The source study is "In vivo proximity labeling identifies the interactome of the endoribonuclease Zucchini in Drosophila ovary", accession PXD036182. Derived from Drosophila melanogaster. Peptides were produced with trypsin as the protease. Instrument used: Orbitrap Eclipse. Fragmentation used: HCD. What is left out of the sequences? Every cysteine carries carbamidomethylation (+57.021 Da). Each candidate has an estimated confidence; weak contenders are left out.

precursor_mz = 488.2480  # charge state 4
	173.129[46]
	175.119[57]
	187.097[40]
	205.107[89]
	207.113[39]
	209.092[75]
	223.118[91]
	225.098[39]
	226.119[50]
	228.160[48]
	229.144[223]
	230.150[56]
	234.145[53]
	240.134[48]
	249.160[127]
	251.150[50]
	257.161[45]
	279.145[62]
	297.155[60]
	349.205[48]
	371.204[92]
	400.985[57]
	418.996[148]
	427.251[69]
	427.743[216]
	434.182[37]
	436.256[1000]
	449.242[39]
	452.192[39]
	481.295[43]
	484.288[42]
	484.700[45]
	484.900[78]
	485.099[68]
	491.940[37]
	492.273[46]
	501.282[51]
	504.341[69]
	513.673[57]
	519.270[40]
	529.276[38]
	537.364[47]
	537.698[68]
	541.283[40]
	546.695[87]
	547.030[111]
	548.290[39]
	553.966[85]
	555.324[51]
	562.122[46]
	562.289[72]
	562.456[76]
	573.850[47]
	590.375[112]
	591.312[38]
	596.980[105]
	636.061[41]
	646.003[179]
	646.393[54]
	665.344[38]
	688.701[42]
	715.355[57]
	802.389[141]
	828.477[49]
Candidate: LYAKLHYCVSCAIHSK
Posterior probability: 90%
Calculated monoisotopic mass: 1948.9652 Da; Mass error: -1.2 ppm; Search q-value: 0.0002; From protein: Small ribosomal subunit protein eS26 (RpS26, P13008); Protein's organism: Drosophila melanogaster; Precursor neutral mass: 1948.963 Da; Stretches of unproven order: L1-V9, S15-K16
Peak assignments: 802.389 y7, 249.160 a2, 371.204 y3, 715.355 y6, 234.145 y2, 555.324 y5, 484.288 y4